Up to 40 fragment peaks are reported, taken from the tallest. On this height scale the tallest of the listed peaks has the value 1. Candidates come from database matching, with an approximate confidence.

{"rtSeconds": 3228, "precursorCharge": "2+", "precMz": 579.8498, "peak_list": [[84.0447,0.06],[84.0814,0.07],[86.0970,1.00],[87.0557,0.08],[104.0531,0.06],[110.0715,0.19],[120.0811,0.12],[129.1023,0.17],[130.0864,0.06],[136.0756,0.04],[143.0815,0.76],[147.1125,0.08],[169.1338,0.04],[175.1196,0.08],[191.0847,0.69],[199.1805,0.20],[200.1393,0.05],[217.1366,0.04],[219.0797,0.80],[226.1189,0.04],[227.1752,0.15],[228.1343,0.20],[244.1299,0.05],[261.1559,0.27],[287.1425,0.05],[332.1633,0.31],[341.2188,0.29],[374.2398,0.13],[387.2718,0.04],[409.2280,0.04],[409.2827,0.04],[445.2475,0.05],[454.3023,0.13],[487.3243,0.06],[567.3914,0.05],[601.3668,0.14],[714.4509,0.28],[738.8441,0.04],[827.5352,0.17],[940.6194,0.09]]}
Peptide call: SMLLLNLLNK 99%
Mods: none
Formula: C52H95N13O14S
Calculated monoisotopic mass: 1157.6842 Da
Backbone bonds with an ion: 8 of 9
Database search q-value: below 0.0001
Measured neutral mass: 1157.685 Da
Order taken from the database: S1-M2
Fragment annotation: immonium L/I 86.0970, b2 219.0797, a2 191.0847, b3 332.1633, internal LLN 341.2188, y6 714.4509, y2 261.1559, internal LN 228.1343, internal LL-CO 199.1805, y7 827.5352, y1-H2O 129.1023, internal LL 227.1752, y5 601.3668, internal LLLN 454.3023, y3 374.2398, y8 940.6194, immonium N 87.0557, y1 147.1125, immonium K-NH3 84.0814, y4 487.3243, y1-NH3 130.0864, immonium M 104.0531, b4 445.2475, y2-NH3 244.1299, internal LN-CO 200.1393

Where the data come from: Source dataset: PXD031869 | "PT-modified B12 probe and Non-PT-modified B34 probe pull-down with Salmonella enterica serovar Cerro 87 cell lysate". Derived from Salmonella enterica subsp. enterica serovar Cerro. Sample conditions: strain: Cerro 87; material: cell lysate pull-down; medium: LB; treatment: PT-modified DNA probe B12 pull-down. enzyme=trypsin. The spectra were recorded on Q Exactive.